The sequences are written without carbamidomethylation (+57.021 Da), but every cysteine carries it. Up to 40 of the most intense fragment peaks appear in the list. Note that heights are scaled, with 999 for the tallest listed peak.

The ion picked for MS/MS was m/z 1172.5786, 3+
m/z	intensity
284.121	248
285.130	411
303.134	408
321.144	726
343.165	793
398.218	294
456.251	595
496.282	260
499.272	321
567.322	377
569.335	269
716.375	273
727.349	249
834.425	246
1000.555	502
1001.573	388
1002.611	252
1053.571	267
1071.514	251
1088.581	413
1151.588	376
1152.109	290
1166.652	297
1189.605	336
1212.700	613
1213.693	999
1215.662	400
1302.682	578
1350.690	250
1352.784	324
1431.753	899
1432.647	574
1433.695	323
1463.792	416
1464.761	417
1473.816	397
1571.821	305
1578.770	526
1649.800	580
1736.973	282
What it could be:
1. FHLTPLSYETLEFASGFASEQCPEGIVAISTN (strong)
Modified residues: only the fixed ones
Formula: C158H235N37O52S
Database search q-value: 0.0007
Source protein: Splicing factor 3B subunit 3 (SF3B3, Q15393)
Protein positions: 729-760
Observed mass: 3514.714 Da
Specificity: one end was not made by the enzyme
Residues the ladder does not order: F1-H2, P5-T10, S15-C22, P23-I29, S30-N32
Fragment ions: 285.130 [b2]; 303.134 [y3-18]; 321.144 [y3]; 398.218 [b3]; 496.282 [PEGIV internal]; 499.272 [b4]; 716.375 [b12(2+)]; 1000.555 [y10]; 1189.605 [b10]; 1302.682 [b11]; 1431.753 [b12]; 1578.770 [b13]; 1649.800 [b14]

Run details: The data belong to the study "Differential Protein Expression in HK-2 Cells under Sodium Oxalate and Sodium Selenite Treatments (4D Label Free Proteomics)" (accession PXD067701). Species: Homo sapiens. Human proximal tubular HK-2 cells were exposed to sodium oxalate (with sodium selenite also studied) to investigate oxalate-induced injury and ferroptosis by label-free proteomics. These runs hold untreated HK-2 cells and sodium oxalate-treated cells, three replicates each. Experimental condition: strain: HK-2; material: cells. Enzymatic digestion was performed using trypsin. The instrument was Q Exactive, and the fragmentation method was HCD.